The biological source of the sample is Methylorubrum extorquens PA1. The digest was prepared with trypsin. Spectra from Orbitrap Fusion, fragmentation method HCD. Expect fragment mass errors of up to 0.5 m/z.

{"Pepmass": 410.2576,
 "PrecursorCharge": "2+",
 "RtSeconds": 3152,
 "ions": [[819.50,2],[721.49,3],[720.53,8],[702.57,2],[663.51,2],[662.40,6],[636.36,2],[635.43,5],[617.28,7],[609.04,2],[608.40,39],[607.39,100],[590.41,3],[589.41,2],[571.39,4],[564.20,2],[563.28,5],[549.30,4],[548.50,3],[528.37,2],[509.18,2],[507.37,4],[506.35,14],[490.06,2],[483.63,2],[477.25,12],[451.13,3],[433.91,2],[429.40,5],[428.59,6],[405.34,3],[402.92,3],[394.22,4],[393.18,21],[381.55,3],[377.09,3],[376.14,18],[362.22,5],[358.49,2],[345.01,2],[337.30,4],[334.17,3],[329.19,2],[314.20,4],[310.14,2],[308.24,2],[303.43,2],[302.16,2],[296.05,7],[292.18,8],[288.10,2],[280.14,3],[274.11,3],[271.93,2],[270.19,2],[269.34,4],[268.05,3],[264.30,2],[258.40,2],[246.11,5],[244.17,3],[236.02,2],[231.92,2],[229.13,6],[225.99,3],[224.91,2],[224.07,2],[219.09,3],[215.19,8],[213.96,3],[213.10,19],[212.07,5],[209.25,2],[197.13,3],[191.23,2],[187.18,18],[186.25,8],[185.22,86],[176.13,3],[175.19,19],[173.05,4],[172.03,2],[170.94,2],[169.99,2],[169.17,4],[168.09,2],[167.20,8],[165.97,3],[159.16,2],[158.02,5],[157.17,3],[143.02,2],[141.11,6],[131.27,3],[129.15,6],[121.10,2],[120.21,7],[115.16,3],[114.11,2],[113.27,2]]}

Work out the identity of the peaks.
175.19 is y1 | 246.11 is y2 | 393.18 is y3 | 506.35 is y4 | 607.39 is y5 | 720.53 is y6 | 213.10 is b2 | 314.20 is b3 | 376.14 is y3-NH3 | 185.22 is a2 | 120.21 is F immonium | 377.09 is y3-NH3 13C | 394.22 is y3 13C | 507.37 is y4 13C | 608.40 is y5 13C | 721.49 is y6 13C

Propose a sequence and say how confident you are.
VITIFAR
Reliability: 99%
Other possibilities: none found

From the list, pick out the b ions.
b2 and b3.

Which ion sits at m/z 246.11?
The peak at m/z 246.11 is assigned to y2, which represents the last 2 residues (AR), charge 1+.

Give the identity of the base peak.
Assignment for m/z 607.39: y5, i.e. the last 5 residues (TIFAR), charge 1+.